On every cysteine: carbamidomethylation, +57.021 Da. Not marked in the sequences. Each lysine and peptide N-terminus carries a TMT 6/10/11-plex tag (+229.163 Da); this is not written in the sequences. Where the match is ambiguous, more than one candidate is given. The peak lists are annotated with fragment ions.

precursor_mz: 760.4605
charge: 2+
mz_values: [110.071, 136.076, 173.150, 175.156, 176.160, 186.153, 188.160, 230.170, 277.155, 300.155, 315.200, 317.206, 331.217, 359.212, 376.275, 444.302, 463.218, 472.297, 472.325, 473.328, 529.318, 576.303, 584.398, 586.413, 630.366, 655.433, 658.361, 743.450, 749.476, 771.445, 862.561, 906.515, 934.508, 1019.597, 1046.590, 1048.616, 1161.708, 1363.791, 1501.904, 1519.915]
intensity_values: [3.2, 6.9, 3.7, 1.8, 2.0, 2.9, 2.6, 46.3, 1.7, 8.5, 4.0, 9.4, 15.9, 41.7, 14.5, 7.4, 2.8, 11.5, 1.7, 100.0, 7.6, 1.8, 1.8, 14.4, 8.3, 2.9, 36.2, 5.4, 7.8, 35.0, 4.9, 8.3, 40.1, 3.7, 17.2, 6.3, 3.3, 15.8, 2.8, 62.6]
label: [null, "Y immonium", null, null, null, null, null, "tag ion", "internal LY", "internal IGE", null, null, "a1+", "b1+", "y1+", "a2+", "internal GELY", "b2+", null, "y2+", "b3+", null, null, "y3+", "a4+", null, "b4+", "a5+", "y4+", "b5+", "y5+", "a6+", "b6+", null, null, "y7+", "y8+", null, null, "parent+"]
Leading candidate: EIGELYLPK
Est. probability: 99%
Modified residues: only the fixed ones; Chemical formula: C66[13C]8H120N12[15N]2O19; Monoisotopic mass: 1518.9063 Da; Error: +0.1 ppm; Share of listed intensity explained: 87%; Bonds covered: 8 of 8; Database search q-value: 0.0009; Protein match: Alpha-1-antichymotrypsin (SERPINA3, P01011); Position in protein: 307-315; Species: Homo sapiens

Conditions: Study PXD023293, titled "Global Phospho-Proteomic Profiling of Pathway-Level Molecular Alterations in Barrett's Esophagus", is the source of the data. The sample derives from Homo sapiens. The sample: material: esophageal biopsy; multiplexed: Barrett's esophagus, paired adjacent normal and non-Barrett's control biopsies. Enzyme: trypsin. Acquisition was done on Q Exactive HF-X. Peaks come from MaxQuant's processed lists, in which most multiply charged fragments are given as 1+.